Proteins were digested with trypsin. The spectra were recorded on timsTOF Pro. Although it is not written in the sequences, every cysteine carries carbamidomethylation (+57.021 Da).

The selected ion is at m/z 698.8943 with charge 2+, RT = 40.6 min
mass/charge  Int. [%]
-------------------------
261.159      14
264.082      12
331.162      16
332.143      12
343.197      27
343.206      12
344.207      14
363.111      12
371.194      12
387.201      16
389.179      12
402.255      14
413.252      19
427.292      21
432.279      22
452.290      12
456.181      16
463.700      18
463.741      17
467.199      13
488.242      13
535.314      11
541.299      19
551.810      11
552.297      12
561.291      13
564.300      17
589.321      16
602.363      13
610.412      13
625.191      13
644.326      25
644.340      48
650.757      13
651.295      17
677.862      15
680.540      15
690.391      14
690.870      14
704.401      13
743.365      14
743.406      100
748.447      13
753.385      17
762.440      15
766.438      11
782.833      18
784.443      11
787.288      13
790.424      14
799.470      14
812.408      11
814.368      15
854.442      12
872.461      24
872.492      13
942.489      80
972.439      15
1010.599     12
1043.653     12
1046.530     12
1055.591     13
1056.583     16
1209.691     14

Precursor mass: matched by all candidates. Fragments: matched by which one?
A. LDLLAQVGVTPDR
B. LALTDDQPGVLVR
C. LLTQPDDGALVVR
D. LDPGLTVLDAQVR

Which one? A, LDLLAQVGVTPDR. Series b and y, matched ions: 7 for A, 1 for B, 0 for C and 0 for D.

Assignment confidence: near certain, 99%
Interpreted peaks:
387.20,y3
488.24,y4
644.34,y6
743.41,y7
942.49,y9
1055.59,y10
1010.60,b10
854.44,y8-NH3
690.39,p-NH3++